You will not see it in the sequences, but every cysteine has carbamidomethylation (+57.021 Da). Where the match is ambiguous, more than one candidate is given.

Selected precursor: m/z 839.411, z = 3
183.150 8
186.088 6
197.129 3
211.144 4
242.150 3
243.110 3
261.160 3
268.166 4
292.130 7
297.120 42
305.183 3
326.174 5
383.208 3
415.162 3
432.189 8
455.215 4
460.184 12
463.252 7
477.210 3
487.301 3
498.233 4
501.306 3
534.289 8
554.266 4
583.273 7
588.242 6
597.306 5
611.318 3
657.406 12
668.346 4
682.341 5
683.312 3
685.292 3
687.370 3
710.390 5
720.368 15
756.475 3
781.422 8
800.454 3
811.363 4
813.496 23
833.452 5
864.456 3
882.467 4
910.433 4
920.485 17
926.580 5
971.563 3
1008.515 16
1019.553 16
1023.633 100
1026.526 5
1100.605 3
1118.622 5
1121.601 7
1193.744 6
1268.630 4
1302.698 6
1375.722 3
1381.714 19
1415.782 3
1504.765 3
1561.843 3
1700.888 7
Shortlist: {"[-17.0265]-QGQYQPMPVEEQVVSIWAGTTGK": "almost certain"}
Molecular formula: C112H170N28O36S | Monoisotopic mass: 2515.2053 Da | Cleavages seen: 15 of 22 | Protein match: ATP synthase subunit alpha (atpA, A0ABY3Z0A8) | Taxon: Streptomyces rimosus | Residues the ladder does not order: Q1-Q3, P8-V9, E11-Q12, G19-T20, T21-K23
Peak assignments:
mz,ion
305.183,y3
463.252,y5
534.289,y6
720.368,y7
833.452,y8
920.485,y9
1019.553,y10
1118.622,y11
1375.722,y13
1504.765,y14
1700.888,y16
297.120,b3
460.184,b4
588.242,b5
685.292,b6
1100.605,y11-H2O
432.189,a4
326.174,int(PVE)
455.215,int(PVEE)
477.210,int(GQYQ)
554.266,int(PMPVE)
583.273,int(PVEEQ)
682.341,int(PVEEQV)
683.312,int(PMPVEE)

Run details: The sample analysed here came from Streptomyces rimosus subsp. rimosus. Sample conditions: material: cells. Proteins were subjected to digestion with trypsin. The experiment used Q Exactive HF as its mass spectrometer. These are deconvoluted peaks, so an ion of higher charge, the precursor included, can appear at its 1+ m/z.